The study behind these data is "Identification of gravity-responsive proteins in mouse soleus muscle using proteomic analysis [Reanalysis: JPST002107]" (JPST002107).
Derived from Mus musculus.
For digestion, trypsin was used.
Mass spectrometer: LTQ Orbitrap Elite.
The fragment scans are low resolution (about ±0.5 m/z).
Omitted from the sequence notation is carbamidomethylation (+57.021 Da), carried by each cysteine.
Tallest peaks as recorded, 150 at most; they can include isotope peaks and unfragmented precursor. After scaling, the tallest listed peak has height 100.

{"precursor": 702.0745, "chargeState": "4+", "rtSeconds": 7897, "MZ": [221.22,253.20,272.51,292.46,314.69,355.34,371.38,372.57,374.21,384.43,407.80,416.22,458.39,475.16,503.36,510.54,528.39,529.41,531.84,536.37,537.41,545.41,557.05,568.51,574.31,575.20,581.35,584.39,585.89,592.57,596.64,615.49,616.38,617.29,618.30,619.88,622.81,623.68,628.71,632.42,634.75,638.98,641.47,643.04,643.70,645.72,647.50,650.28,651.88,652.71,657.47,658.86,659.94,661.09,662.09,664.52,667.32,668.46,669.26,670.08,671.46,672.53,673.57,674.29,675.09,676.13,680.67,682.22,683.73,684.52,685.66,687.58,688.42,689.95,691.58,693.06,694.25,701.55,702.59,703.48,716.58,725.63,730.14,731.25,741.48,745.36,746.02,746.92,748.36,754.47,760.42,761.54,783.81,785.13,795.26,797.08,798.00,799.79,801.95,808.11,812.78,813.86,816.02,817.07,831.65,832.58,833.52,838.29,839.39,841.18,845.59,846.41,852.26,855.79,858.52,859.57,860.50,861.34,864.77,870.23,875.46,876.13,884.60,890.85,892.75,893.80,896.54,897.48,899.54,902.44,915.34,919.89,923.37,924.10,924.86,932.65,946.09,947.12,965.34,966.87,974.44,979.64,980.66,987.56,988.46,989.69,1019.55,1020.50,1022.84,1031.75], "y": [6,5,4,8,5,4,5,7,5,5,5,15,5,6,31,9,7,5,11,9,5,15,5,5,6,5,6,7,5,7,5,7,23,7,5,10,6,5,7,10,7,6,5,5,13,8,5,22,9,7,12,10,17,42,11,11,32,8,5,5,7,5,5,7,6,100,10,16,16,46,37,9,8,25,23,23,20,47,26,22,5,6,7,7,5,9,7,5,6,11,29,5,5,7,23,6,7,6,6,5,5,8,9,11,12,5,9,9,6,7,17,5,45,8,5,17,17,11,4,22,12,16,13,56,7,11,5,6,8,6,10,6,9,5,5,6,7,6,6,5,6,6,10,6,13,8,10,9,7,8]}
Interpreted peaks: nothing assigned
Potential peptides: unassigned
Precursor neutral mass: 2804.269 Da